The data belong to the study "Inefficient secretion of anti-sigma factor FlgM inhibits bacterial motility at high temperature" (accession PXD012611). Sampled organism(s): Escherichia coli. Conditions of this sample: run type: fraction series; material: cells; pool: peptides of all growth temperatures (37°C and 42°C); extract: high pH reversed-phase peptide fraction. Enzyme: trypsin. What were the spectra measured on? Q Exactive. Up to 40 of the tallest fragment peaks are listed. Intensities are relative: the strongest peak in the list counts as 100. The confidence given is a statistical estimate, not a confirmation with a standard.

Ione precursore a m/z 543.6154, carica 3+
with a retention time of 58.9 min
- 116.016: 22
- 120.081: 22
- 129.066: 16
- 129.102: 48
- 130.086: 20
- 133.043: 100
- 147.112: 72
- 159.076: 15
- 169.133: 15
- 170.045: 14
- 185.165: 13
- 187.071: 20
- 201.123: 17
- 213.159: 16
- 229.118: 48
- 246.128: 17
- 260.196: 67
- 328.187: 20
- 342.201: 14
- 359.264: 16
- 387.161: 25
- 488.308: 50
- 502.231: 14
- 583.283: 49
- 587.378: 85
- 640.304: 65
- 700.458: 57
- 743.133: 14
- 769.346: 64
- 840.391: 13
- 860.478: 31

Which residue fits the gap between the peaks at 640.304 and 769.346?
The gap comes to 129.042. The residue that fits is glutamate (E), residue mass 129.043.

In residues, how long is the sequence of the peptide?
The peptide has 14 residues.

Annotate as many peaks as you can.
* 147.112 = y1
* 260.196 = y2
* 359.264 = y3
* 488.308 = y4
* 587.378 = y5
* 700.458 = y6
* 387.161 = b3
* 583.283 = b5
* 640.304 = b6
* 769.346 = b7
* 129.102 = y1-H2O
* 130.086 = y1-NH3
* 159.076 = internal-GE-CO
* 185.165 = internal-LV-CO
* 187.071 = internal-GE
* 201.123 = internal-VE-CO
* 213.159 = internal-LV
* 229.118 = internal-VE
* 328.187 = internal-VEV
* 342.201 = internal-LVE
* 502.231 = internal-EC[+57.0215]LV
* 133.043 = imm(C(cam))

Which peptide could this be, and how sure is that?
DDRPVGEC[+57.0215]LVEVLK, near certain, 99%

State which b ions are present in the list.
b3, b5, b6 and b7.

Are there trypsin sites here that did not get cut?
None present.

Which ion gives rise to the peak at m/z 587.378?
The signal at m/z 587.378 corresponds to y5, namely the last 5 residues (VEVLK), charge 1+.

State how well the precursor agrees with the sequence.
With a calculated m/z of 543.6153, the error comes to +0.3 ppm.